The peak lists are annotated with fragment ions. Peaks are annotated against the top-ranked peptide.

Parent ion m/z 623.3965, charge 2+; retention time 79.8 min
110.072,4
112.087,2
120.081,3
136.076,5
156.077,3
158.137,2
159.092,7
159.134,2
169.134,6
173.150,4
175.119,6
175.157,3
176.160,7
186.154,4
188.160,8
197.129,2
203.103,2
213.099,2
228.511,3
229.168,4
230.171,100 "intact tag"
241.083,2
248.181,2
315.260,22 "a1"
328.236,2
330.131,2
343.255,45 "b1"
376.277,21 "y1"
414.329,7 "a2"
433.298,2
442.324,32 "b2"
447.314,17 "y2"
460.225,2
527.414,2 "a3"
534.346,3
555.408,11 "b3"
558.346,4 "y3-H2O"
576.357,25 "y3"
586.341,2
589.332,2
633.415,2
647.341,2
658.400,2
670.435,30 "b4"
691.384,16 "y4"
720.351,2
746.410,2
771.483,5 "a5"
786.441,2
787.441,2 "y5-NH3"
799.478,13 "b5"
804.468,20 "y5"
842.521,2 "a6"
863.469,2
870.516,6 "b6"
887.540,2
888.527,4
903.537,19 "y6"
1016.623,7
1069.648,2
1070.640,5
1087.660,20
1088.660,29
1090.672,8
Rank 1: [TMT6plex]-LVIDEAK[TMT6plex]
Est. probability: 0.99
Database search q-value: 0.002
Protein match: Cys-Gly metallodipeptidase DUG1 (DUG1, P43616)
Location: 121-127
Species: Saccharomyces cerevisiae
Measured neutral mass: 1244.778 Da

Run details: Material from Saccharomyces cerevisiae was analysed. The proteins had been digested by trypsin. MS used: Q Exactive.